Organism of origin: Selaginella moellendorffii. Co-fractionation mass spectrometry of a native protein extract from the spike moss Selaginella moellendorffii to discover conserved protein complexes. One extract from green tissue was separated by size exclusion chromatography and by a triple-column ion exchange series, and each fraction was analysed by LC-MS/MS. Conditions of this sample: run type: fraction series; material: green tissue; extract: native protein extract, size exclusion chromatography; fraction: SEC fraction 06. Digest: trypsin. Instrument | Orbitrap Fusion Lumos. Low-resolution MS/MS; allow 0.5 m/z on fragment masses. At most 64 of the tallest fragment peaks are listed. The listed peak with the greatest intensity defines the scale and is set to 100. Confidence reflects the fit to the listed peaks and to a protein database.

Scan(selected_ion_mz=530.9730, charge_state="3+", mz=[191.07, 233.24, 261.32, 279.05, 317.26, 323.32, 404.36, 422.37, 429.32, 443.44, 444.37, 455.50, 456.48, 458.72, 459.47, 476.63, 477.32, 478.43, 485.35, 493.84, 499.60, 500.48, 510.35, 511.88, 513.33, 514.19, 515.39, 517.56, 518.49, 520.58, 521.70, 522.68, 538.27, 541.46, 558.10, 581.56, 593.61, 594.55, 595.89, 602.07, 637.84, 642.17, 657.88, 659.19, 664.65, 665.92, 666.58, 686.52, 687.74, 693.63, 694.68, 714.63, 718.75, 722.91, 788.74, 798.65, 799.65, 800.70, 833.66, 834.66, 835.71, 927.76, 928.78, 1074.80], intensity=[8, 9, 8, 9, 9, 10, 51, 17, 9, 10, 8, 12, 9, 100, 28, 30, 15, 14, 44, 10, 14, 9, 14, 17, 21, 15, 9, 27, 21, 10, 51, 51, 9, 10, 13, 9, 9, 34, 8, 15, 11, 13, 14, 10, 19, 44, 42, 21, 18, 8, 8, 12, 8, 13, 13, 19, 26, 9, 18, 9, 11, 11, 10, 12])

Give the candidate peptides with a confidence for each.
FLQKPLAEFISAAR
Probability: 99%

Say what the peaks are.
b2 261.32 | y3 317.26 | y4 404.36 | b8-H2O++ 455.50 | b4-H2O or y5-H2O 499.60 | y5 or b4 517.56 | y10++ or b9++ 538.27 | b10++ 594.55 | y11++ 602.07 | y6 664.65 | y12++ 665.92 | y13++ 722.91 | b7 798.65 | b8 927.76 | y10 or b9 1074.80